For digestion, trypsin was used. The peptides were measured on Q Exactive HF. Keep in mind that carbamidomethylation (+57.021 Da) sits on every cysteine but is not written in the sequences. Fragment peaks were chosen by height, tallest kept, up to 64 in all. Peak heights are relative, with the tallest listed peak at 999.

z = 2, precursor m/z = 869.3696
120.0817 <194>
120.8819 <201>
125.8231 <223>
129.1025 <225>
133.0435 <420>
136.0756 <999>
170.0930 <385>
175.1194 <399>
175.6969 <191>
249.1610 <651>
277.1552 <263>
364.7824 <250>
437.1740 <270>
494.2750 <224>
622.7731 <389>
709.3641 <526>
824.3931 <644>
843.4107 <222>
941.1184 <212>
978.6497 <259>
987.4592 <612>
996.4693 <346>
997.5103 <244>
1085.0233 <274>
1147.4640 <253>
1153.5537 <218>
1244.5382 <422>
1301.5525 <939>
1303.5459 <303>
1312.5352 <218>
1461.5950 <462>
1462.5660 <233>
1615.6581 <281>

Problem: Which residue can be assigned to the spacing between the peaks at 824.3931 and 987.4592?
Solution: Gap: 163.0661 | Match: tyrosine (Y) | Residue mass: 163.0633

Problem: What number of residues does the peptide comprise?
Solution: 14 residues long.

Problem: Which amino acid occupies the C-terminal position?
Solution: Arginine, i.e. R.

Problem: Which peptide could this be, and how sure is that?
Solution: IYCGPCYDSQFATR - high

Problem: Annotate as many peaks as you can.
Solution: 175.1194 [y_1+], 494.2750 [y_4+], 709.3641 [y_6+], 824.3931 [y_7+], 987.4592 [y_8+], 1244.5382 [y_10+], 622.7731 [y_10++], 1301.5525 [y_11+], 1461.5950 [y_12+], 277.1552 [b_2+], 1462.5660 [b_12+], 249.1610 [a_2+], 120.0817 [imm F], 133.0435 [imm C(cam)], 136.0756 [imm Y]

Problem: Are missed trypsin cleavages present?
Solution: It has none.

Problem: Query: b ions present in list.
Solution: b2 and b12.

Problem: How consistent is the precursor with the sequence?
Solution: From the calculated m/z, 869.3716, an error of -2.3 ppm follows.

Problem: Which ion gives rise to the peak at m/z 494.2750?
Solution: The peak at m/z 494.2750 is assigned to y_4+, which represents the last 4 residues (FATR), charge 1+.